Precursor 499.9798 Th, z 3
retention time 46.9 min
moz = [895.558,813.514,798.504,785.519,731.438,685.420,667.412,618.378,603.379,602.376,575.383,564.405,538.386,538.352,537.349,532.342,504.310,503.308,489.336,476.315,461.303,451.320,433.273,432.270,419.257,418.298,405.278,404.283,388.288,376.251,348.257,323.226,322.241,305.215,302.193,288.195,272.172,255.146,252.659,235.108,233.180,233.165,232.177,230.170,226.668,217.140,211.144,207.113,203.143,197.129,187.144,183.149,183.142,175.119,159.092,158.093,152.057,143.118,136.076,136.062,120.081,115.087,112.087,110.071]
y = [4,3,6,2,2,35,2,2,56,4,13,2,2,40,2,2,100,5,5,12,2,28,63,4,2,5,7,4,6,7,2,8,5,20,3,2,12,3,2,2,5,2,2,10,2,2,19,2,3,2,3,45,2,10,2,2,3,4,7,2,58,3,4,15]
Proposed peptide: [TMTpro]-QAVPLFSK[TMTpro]
Posterior probability: 0.99
Precursor mass error: -2.4 ppm | Matched intensity: 75% | Bond coverage: 7 of 7 | Organism: Homo sapiens | Observed mass: 1496.918 Da | Residues the ladder does not order: none
Peak identities:
120.081: Imm-F
183.149: internal-PL-CO
197.129: internal-VP
207.113: internal-FS-CO
211.144: internal-PL
235.108: internal-FS
305.215: whole tag
405.278: a1
433.273: b1
451.320: y1
476.315: a2
504.310: b2
538.352: y2
575.383: a3
603.379: b3
667.412: y3-H2O
685.420: y3
785.519: a5
798.504: y4
813.514: b5
895.558: y5

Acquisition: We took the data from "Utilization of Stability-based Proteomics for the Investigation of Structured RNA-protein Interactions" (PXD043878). The analysed material came from Homo sapiens. Recorded for this sample: strain: LNCaP; material: nuclear lysate. Proteins were cut into peptides with trypsin. Fragmentation was carried out by HCD, with Orbitrap Exploris 480 as the instrument.